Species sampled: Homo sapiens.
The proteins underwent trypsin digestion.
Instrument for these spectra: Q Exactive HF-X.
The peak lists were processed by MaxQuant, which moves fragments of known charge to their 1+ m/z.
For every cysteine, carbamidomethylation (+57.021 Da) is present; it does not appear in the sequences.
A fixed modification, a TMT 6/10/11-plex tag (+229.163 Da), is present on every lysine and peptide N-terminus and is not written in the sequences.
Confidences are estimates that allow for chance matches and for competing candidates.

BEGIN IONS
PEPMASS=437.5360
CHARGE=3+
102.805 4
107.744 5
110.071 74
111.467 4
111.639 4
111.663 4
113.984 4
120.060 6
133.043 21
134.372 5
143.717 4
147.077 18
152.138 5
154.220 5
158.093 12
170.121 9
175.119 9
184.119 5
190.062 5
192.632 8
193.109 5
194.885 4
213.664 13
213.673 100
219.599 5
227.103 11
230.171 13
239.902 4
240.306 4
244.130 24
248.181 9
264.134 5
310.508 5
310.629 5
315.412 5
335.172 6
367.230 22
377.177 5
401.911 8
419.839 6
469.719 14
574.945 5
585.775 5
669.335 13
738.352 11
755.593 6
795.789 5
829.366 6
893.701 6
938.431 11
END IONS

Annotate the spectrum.
y1 147.08
y2 244.13
b1 367.23
b1^2+ 184.12
b2^2+ 264.13
b4 669.34
b4^2+ 335.17
b5 829.37
y2-NH3 227.10
Imm-H 110.07
Imm-C(cam) 133.04
whole tag 230.17

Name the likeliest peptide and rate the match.
HCAACHTPQ (very high, 99%)

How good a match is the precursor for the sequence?
Computed m/z 437.5359, giving +0.2 ppm error.